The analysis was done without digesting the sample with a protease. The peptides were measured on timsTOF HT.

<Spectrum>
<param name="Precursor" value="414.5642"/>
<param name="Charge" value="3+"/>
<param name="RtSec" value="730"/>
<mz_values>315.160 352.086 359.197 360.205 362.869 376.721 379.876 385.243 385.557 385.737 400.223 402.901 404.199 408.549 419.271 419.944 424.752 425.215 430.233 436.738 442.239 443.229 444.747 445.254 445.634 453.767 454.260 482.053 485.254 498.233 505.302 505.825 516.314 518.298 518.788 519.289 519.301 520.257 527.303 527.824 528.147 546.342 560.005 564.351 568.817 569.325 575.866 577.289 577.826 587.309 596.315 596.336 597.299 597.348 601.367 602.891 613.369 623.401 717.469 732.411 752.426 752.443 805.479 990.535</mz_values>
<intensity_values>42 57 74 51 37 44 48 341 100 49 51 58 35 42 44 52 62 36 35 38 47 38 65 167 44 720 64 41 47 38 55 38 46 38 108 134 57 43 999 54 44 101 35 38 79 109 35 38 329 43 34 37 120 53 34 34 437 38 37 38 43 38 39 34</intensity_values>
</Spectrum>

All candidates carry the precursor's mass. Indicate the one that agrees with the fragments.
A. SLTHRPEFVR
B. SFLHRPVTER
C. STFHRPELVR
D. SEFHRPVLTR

Candidate C, STFHRPELVR.

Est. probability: 0.99
Explained peaks: {"516.314": "y4", "613.369": "y5", "385.243": "y6^2", "453.767": "y7^2", "527.303": "y8^2", "577.826": "y9^2", "385.557": "y9^3", "315.160": "b5^2", "596.336": "y5-NH3", "752.443": "y6-NH3", "376.721": "y6-NH3^2", "445.254": "y7-NH3^2", "518.298": "y8-H2O^2", "518.788": "y8-NH3^2", "568.817": "y9-H2O^2", "519.289": "y8-NH3^2 13C"}